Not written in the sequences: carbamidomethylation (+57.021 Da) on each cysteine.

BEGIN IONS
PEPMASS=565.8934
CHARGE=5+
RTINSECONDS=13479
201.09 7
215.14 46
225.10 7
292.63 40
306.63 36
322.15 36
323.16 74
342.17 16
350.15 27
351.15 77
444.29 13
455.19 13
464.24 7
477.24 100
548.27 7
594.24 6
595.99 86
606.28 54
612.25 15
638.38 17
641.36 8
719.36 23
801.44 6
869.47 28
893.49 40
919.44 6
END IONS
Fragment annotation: 225.10 [b2]; 306.63 [b5++]; 444.29 [y4]; 455.19 [b8-H2O++]; 594.24 [b5-H2O]; 595.99 [y16+++]; 612.25 [b5]; 638.38 [y6]; 801.44 [y7]; 893.49 [y16++]
Matches:
  HSHSYVESLPDFIKLAEAYGHVGIR (confidence 0.90)
Modifications: none
Calculated mass: 2824.4297 Da
Error: +0.3 ppm
Explained intensity: 30%
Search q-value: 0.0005
Protein's organism: Pseudomonas putida
Neutral mass: 2824.431 Da
Order not fixed by the main ion series: H1-S2, H3-Y5, V6-L9, P10-A18, G20-H21, V22-R25

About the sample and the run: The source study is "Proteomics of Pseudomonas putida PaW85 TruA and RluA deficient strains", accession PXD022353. Species of origin: Pseudomonas putida KT2440. Conditions of this sample: strain: PaW85 (KT2440 isogenic); material: whole cells; genotype: truA deletion; medium: M9 glucose + casamino acids; time: mid-log phase. Peptides were generated by digestion with trypsin. MS instrument: LTQ Orbitrap XL.